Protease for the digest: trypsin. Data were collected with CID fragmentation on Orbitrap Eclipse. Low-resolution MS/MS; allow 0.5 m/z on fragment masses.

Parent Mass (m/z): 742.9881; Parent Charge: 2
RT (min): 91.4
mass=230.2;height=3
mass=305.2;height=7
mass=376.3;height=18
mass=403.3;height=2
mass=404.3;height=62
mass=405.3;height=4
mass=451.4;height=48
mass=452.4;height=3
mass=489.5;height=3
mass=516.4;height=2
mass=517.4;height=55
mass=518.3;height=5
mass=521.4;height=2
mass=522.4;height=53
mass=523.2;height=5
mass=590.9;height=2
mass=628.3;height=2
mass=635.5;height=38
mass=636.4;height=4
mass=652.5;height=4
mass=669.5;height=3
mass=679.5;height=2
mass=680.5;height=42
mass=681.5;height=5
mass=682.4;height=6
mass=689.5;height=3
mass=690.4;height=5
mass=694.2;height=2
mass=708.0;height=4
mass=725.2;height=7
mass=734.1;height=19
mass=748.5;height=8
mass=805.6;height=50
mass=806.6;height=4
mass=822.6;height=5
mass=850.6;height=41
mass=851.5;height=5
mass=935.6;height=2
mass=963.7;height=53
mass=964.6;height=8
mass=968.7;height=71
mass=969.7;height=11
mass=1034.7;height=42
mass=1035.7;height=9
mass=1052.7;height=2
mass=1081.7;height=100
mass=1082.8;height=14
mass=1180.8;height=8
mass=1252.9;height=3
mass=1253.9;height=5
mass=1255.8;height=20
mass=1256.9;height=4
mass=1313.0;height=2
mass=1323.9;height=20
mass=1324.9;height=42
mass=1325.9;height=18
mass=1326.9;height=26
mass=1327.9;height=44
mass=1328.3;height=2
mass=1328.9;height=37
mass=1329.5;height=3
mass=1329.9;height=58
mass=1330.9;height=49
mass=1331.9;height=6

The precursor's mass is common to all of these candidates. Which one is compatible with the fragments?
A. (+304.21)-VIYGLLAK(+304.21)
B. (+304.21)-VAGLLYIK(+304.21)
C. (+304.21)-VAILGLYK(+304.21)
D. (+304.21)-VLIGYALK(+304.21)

Best fit: A
Count the b and y ions that match: 14 for A, 4 for B, 4 for C and 8 for D.

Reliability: 99%
Interpreted peaks:
  376.3 a1
  403.3 y5++
  404.3 b1
  405.3 b1 isotope
  451.4 y1
  452.4 y1 isotope
  489.5 a2
  517.4 b2
  518.3 b2 isotope
  522.4 y2
  523.2 y2 isotope
  635.5 y3
  636.4 y3 isotope
  652.5 a3
  680.5 b3
  681.5 b3 isotope
  734.1 p-H2O++
  748.5 y4
  805.6 y5
  806.6 y5 isotope
  822.6 a5
  850.6 b5
  851.5 b5 isotope
  963.7 b6
  964.6 b6 isotope
  968.7 y6
  969.7 y6 isotope
  1034.7 b7
  1035.7 b7 isotope
  1081.7 y7
  1082.8 y7 isotope